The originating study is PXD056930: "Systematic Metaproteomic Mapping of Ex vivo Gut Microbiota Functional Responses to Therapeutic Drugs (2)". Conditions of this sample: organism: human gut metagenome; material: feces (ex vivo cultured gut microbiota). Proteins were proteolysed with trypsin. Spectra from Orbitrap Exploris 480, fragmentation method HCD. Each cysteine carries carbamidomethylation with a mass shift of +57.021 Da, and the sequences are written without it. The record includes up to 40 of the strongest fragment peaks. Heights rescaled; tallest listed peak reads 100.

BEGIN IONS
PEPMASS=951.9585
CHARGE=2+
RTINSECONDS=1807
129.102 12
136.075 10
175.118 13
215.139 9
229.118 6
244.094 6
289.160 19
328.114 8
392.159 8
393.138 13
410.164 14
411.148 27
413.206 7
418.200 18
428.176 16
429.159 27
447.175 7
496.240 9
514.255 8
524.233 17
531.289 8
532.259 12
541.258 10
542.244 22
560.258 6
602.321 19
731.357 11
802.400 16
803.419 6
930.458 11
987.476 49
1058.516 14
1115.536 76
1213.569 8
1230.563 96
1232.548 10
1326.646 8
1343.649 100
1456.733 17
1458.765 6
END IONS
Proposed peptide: EN(deam)TTIIDGAGQAEAIENR (fairly high)
PTMs: deamidation on N2
Formula: C77H127N23O33
Monoisotopic mass: 1901.8967 Da
Error: +3.0 ppm
Bonds covered: 14 of 17
Precursor neutral mass: 1901.902 Da
Order not fixed by the main ion series: E1-T4
Peak assignments: y1 = 175.118 | y2 = 289.160 | y3 = 418.200 | y4 = 531.289 | y5 = 602.321 | y6 = 731.357 | y7 = 802.400 | y8 = 930.458 | y9 = 987.476 | y10 = 1058.516 | y11 = 1115.536 | y12 = 1230.563 | y13 = 1343.649 | y14 = 1456.733 | b5 = 560.258 | y4-NH3 = 514.255 | b3-H2O = 328.114 | b4-H2O = 429.159 | b5-H2O = 542.244 | a5 = 532.259 | int(TI) = 215.139 | int(ID) = 229.118